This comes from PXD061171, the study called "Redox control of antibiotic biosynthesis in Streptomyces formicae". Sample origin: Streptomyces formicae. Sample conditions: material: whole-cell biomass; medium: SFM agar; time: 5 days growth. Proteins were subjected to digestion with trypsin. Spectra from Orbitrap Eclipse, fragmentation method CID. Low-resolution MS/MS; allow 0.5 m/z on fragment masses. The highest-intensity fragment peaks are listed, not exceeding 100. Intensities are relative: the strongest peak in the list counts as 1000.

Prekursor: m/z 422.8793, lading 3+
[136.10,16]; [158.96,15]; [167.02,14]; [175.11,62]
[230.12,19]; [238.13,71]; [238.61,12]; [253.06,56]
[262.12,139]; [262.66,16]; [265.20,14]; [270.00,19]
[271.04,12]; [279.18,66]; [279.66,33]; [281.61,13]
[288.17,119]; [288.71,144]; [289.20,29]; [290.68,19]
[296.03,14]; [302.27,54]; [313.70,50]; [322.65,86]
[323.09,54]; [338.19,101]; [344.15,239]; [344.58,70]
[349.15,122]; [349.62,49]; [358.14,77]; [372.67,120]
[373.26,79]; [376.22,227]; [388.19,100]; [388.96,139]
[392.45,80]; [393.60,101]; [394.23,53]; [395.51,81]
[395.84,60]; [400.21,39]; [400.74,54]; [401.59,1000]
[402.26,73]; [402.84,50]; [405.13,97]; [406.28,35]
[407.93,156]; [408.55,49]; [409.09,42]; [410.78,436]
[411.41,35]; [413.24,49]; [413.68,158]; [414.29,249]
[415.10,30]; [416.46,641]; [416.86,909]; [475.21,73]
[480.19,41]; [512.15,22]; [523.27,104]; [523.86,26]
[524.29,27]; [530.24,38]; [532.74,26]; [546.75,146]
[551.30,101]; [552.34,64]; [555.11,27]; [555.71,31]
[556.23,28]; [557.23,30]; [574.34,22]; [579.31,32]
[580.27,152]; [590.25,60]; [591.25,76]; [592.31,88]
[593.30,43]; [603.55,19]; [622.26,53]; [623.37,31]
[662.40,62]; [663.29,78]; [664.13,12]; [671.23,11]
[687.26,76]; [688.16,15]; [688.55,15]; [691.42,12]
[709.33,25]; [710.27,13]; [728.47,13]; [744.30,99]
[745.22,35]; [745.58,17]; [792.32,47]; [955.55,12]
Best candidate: (tmtpro)-AM(ox)GPDYHR [confident]
Modifications: a TMTpro tag on the N-terminus and oxidation on M2
Theoretical neutral mass: 1265.6147 Da
Backbone bonds with an ion: 6 of 7
Species: Streptomyces formicae
Residues the ladder does not order: Y6-H7
Annotation:
mz,ion
175.11,y1
262.12,b2++
344.15,y5++
372.67,y6++
376.22,b1
416.86,precursor-H2O+++
475.21,y3
523.27,b2
546.75,b7++
580.27,b3
590.25,y4
687.26,y5
688.16,y5 isotope
744.30,y6
745.22,y6 isotope
792.32,b5